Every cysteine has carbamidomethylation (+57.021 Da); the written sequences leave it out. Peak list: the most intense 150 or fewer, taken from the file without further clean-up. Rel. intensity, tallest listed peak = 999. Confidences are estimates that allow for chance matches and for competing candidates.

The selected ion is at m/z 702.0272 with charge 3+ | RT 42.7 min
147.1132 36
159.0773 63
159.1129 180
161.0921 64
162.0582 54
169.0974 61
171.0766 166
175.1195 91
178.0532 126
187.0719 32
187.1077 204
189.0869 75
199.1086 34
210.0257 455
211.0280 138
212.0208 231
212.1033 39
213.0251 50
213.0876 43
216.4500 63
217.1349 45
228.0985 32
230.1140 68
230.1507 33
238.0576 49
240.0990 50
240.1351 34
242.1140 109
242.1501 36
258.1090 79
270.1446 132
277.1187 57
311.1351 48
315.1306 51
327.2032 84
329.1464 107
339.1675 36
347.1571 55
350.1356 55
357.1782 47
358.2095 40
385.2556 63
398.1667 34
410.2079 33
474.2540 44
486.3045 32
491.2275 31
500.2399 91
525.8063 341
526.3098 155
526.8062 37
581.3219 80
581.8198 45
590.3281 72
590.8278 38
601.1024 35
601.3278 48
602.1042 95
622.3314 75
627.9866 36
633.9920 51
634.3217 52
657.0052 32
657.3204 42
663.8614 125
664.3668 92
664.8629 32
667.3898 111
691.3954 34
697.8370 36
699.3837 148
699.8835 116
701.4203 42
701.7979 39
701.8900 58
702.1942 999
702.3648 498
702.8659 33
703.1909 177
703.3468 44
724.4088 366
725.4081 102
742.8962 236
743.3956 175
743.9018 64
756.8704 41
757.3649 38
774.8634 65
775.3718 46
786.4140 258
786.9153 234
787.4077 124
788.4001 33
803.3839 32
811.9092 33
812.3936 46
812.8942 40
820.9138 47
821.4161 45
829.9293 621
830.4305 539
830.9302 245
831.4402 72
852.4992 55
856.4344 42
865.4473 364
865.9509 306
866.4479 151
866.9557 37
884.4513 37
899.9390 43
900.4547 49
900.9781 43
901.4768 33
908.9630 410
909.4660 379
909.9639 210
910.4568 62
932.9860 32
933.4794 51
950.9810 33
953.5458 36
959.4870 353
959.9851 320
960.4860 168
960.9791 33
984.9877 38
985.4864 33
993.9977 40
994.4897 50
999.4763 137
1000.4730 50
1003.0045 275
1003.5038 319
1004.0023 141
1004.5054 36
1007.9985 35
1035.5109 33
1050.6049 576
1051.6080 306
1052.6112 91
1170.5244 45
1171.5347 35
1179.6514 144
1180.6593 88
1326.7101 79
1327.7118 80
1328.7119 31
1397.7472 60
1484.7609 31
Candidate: VSTSASSSAFEPTKGPNAPLR
Conf.: very strong
Modified residues: none
Calculated monoisotopic mass: 2103.0596 Da
Mass error: +0.1 ppm
Source protein: Delta-aminolevulinic acid dehydratase (ALAD, D8LEC7)
Position in protein: 56-76
Protein's organism: Ectocarpus siliculosus
Order not shown by the fragments: P16-A18, P19-L20
Peak annotations: int SA (159.0773), a2 (159.1129), int ST-CO (161.0921), b2-H2O (169.0974), int ST-H2O (171.0766), y1 (175.1195), b2 (187.1077), int ST (189.0869), int PT (199.1086), int PN (212.1033), int TK (230.1507), b3-H2O (270.1446), int FE (277.1187), int PTK (327.2032), int STSA (347.1571), b4-H2O (357.1782), y3 (385.2556), y10(2+) (525.8063), y10(2+) isotope (526.3098), y11-H2O(2+) (581.3219), y11-H2O(2+) isotope (581.8198), y11(2+) (590.3281), y11(2+) isotope (590.8278), y12(2+) (663.8614), y12(2+) isotope (664.3668), y12(2+) 2nd isotope (664.8629), y6 (667.3898), y13(2+) (699.3837), y13(2+) isotope (699.8835), y7 (724.4088), y7 isotope (725.4081), y14(2+) (742.8962), y14(2+) isotope (743.3956), y14(2+) 2nd isotope (743.9018), y15(2+) (786.4140), y15(2+) isotope (786.9153), y16(2+) (829.9293), y16(2+) isotope (830.4305), y16(2+) 2nd isotope (830.9302), y8 (852.4992), y17-H2O(2+) (856.4344), y17(2+) (865.4473), y17(2+) isotope (865.9509), y17(2+) 2nd isotope (866.4479), y17(2+) 3rd isotope (866.9557), b19-H2O(2+) (899.9390), y18-NH3(2+) (900.4547), y18(2+) (908.9630), y18(2+) isotope (909.4660), y18(2+) 2nd isotope (909.9639), y19-NH3(2+) (950.9810), y9 (953.5458), y19(2+) (959.4870), y19(2+) isotope (959.9851), y19(2+) 2nd isotope (960.4860), y19(2+) 3rd isotope (960.9791), y20-H2O(2+) (993.9977), y20(2+) (1003.0045), y20(2+) isotope (1003.5038), y20(2+) 2nd isotope (1004.0023), y20(2+) 3rd isotope (1004.5054), y10 (1050.6049), y10 isotope (1051.6080), y10 2nd isotope (1052.6112), y11 (1179.6514), y11 isotope (1180.6593), y12 (1326.7101), y12 isotope (1327.7118), y12 2nd isotope (1328.7119), y13 (1397.7472)

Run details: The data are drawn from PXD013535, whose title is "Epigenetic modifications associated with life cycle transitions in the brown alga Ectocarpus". The sample is from Ectocarpus siliculosus. Conditions of this sample: strain: Ec32; material: histones from isolated nuclei; extract: acid-extracted histones, SDS-PAGE gel band, protease digest. The protein sample was treated with trypsin for digestion. Acquisition details: instrument Q Exactive HF-X, fragmentation HCD.